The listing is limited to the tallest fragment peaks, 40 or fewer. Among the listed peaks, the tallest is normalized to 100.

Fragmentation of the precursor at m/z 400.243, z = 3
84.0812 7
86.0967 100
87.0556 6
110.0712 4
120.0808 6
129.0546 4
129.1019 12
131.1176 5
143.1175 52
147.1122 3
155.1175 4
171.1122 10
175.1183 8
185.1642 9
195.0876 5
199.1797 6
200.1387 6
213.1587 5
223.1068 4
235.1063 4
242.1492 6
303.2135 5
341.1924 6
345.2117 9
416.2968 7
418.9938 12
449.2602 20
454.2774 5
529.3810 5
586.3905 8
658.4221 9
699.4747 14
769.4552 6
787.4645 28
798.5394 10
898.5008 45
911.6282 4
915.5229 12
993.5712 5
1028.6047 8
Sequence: GLIQEELIKR (0.99)
Formula: C53H95N15O16 | Share of listed intensity explained: 69% | Backbone bonds with an ion: 8 of 9 | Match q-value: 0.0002 | Observed mass: 1197.707 Da | Stretches of unproven order: G1-L2
Fragment matches: 175.12 y1, 303.21 y2, 416.30 y3, 529.38 y4, 658.42 y5, 787.46 y6, 915.52 y7, 1028.60 y8, 171.11 b2, 200.14 y3-17^2+, 769.46 y6-18, 898.50 y7-17, 449.26 y7-18^2+, 143.12 a2, 242.15 int. IQ, 84.08 Imm-K-17, 86.10 Imm-L/I

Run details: Source organism: Flavobacterium johnsoniae. Sample conditions: strain: CJ1827 (streptomycin-resistant derivative of ATCC 17061); material: cell lysate; medium: Casitone Yeast Extract (CYE); extract: anti-GFP co-immunoprecipitation after DSSO cross-linking. Protease for the digest: trypsin. The experiment used Q Exactive Plus as its mass spectrometer. Fragments with a clear isotope pattern were recalculated as singly charged ions.